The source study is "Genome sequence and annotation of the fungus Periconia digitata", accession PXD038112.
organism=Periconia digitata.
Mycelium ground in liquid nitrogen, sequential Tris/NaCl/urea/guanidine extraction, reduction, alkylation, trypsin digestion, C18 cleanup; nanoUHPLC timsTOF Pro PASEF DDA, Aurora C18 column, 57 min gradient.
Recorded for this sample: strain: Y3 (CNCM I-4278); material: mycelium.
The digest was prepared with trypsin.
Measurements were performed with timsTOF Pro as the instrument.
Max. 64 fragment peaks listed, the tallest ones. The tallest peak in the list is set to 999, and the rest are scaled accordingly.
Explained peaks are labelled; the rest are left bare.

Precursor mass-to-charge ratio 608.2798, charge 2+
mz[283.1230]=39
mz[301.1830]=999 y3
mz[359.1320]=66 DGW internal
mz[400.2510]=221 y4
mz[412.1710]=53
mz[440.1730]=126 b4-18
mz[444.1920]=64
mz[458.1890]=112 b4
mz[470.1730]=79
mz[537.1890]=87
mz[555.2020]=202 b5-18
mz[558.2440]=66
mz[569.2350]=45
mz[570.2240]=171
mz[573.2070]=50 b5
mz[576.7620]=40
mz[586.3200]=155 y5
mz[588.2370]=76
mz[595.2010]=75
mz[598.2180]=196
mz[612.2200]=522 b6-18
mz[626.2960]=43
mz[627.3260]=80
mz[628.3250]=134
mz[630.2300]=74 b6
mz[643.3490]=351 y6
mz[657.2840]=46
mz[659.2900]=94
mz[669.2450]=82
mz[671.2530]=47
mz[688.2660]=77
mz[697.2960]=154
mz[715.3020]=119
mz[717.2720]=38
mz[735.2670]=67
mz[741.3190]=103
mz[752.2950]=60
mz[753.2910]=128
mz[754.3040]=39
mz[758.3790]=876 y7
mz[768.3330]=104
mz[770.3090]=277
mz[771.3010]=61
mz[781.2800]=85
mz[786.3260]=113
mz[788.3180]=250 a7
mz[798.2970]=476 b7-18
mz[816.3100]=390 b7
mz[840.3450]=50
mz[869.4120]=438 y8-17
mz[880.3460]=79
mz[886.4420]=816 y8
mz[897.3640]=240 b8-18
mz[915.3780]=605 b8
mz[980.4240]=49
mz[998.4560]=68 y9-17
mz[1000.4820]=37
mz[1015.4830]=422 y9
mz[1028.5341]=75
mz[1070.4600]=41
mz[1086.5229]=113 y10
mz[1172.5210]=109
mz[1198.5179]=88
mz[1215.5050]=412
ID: EAEQDGWVPGK
ID confidence: 0.99
Modified residues: none
Elemental formula: C53H78N14O19
Theoretical neutral mass: 1214.5568 Da
Mass error: -9.6 ppm
Explained intensity: 66%
Source protein: Ketol-acid reductoisomerase, mitochondrial (PDIGIT_LOCUS3284, A0A9W4XM89)
Precursor neutral mass: 1214.545 Da